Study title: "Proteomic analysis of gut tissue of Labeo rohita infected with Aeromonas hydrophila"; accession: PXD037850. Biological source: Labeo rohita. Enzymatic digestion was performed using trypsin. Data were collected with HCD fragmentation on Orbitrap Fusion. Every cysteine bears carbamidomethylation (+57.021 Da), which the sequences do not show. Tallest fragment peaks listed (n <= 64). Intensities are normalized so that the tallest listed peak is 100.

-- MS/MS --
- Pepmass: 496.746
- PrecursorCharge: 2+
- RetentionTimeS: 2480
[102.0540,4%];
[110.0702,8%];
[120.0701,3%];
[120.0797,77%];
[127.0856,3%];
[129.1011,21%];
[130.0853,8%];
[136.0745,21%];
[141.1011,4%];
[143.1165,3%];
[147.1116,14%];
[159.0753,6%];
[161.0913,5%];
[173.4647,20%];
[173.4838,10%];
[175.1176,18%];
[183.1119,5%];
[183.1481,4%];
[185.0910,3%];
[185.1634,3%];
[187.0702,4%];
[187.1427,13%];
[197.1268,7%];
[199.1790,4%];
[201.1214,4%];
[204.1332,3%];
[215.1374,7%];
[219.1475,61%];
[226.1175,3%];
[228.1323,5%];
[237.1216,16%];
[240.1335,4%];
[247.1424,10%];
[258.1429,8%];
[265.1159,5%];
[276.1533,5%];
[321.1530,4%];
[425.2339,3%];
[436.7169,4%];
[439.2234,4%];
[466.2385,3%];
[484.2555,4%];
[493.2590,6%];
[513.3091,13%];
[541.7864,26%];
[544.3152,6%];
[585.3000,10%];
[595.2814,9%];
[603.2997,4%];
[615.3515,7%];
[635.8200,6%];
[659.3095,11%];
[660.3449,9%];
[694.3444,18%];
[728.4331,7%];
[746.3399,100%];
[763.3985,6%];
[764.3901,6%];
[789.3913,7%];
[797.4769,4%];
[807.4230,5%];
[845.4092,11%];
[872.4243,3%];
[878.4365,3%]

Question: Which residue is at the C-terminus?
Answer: It is arginine (R).

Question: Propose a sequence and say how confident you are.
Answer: FVSGYTYR
Est. probability: 99%
Competing matches: -

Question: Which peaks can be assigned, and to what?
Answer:
  175.1176 y1
  439.2234 y3
  659.3095 y5
  746.3399 y6
  845.4092 y7
  247.1424 b2
  321.1530 y2-NH3
  219.1475 a2
  237.1216 int. YT-CO
  265.1159 int. YT
  120.0797 immonium F
  136.0745 immonium Y

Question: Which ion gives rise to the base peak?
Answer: For m/z 746.3399, the assignment is y6: the last 6 residues (SGYTYR), charge 1+.